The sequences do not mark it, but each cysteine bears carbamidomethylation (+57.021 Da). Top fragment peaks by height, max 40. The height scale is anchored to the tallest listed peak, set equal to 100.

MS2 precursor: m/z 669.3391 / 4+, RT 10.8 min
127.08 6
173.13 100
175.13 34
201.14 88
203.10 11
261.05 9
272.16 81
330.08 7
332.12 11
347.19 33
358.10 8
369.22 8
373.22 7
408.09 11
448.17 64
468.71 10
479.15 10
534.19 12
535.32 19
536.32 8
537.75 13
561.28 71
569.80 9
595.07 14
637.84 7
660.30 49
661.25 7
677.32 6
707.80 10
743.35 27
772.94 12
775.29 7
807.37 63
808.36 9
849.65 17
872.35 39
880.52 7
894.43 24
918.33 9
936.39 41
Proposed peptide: MIIYRDLISHDEM[+15.9949]FSDIYKIR, 45% or M[+15.9949]IIYRDLISHDEMFSDIYKIR, 40%
Neutral mass: 2673.327 Da
Matched peaks, taking the likeliest candidate: 175.13 [y1]; 261.05 [b4(2+)]; 330.08 [a3]; 358.10 [b3]; 561.28 [y4-H2O]; 595.07 [y9(2+)]; 660.30 [b5-NH3]; 661.25 [b5-NH3 iso1]; 677.32 [b5]; 707.80 [y11-H2O(2+)]; 775.29 [b6-NH3]; 807.37 [y6]; 808.36 [y6 iso1]; 894.43 [y7]

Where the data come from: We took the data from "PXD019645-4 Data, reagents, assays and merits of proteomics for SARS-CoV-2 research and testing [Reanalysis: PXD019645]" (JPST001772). Digestion was done with trypsin. Spectrometer: Orbitrap Fusion Lumos. The fragment scans are low resolution (about ±0.5 m/z).